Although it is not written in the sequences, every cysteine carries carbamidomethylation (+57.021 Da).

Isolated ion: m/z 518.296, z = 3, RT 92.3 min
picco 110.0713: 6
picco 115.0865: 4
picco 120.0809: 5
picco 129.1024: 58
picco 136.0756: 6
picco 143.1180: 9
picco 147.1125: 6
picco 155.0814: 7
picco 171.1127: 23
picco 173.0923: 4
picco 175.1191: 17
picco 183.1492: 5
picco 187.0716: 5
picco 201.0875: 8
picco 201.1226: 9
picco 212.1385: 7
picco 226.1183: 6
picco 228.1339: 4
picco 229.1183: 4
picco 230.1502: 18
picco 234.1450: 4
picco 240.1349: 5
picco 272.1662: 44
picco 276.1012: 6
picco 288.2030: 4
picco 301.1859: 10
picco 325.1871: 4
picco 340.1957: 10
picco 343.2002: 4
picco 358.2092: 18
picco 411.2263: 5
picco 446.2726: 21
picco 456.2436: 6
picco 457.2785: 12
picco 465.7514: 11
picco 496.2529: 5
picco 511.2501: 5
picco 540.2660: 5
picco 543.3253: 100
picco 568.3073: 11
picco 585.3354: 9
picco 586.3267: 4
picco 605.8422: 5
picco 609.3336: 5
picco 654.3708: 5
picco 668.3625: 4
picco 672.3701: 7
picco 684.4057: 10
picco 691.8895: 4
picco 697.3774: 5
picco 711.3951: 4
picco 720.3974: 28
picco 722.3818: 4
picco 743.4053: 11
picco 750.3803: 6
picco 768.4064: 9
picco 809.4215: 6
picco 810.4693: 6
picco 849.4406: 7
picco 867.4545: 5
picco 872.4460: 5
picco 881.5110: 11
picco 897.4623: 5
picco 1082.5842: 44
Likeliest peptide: IGATKPLEAEPGTIR
Confidence: very strong, 99%
PTMs: none
Chemical formula: C68H117N19O22
Monoisotopic mass: 1551.8621 Da
Bonds covered: 11 of 14
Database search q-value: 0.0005
Measured neutral mass: 1551.866 Da
Order not shown by the fragments: A3-T4, P6-L7, G12-T13
Fragment assignments:
* 175.1191 = y1
* 288.2030 = y2
* 446.2726 = y4
* 543.3253 = y5
* 272.1662 = y5++
* 672.3701 = y6
* 743.4053 = y7
* 872.4460 = y8
* 1082.5842 = y10
* 605.8422 = y11++
* 691.8895 = y13++
* 720.3974 = y14++
* 171.1127 = b2
* 343.2002 = b4
* 810.4693 = b8
* 881.5110 = b9
* 711.3951 = y14-H2O++
* 325.1871 = b4-H2O
* 143.1180 = a2
* 155.0814 = int. PG
* 173.0923 = int. AT
* 201.0875 = int. EA
* 212.1385 = int. TK-H2O
* 230.1502 = int. TK
* 301.1859 = int. ATK
* 358.2092 = int. GATK
* 411.2263 = int. PLEA
* 540.2660 = int. PLEAE

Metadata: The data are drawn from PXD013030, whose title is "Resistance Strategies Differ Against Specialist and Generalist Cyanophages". Sample conditions: organism: Synechococcus; treatment: cyanophage infection. Digestion: trypsin. The peptide ions were fragmented by HCD; the mass spectrometer was Q Exactive.